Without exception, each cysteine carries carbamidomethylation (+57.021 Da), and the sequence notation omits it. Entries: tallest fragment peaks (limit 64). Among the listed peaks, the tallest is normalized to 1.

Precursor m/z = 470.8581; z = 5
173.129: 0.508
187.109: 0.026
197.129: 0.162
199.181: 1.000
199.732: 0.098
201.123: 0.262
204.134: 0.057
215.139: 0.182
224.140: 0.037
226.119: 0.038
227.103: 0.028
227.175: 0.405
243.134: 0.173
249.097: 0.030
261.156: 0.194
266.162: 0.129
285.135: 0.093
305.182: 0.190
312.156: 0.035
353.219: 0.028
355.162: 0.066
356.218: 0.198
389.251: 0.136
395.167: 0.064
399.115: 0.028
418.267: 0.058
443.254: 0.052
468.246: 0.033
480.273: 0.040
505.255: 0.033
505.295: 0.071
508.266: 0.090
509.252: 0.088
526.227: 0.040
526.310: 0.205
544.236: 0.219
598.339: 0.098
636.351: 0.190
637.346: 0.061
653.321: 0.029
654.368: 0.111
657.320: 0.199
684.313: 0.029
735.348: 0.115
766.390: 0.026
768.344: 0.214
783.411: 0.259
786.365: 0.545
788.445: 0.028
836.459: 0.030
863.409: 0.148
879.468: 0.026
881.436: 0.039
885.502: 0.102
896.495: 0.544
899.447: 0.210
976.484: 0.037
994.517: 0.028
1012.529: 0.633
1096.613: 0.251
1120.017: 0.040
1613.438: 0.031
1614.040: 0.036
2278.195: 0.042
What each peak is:
261.156  y2 +NK
389.251  y3 +K
526.310  y4 +H
654.368  y5 +Q
783.411  y6 +E
896.495  y7 +L
505.295  y8++ +L
1096.613  y9 +S
227.175  b2 +LI
356.218  b3 +E
1012.529  b9
637.346  y5-NH3
766.390  y6-NH3
879.468  y7-NH3
994.517  b9-H2O
199.181  a2
173.129  internal SL-CO
201.123  internal SL
215.139  internal IE-CO
243.134  internal IE
266.162  internal HK
395.167  internal EQH
443.254  internal LESL
508.266  internal QHKN
Leading candidate: LIELKQDGDLESLLEQHKNK 99%
Formula: C102H172N28O35 | Calculated monoisotopic mass: 2349.2540 Da | Intensity explained: 61% | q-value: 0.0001 | Protein match: Thioredoxin (Q8T9N5) | Position in protein: 4-23 | Measured neutral mass: 2349.254 Da | Stretches of unproven order: L4-D9, L10-E11, N19-K20

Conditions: Material from Schistosoma mansoni was analysed. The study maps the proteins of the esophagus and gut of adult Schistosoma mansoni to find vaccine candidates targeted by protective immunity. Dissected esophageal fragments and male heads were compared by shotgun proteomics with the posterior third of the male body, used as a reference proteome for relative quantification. Recorded for this sample: material: esophageal fragment; time: adult, 45 days after mouse infection. Digest: trypsin.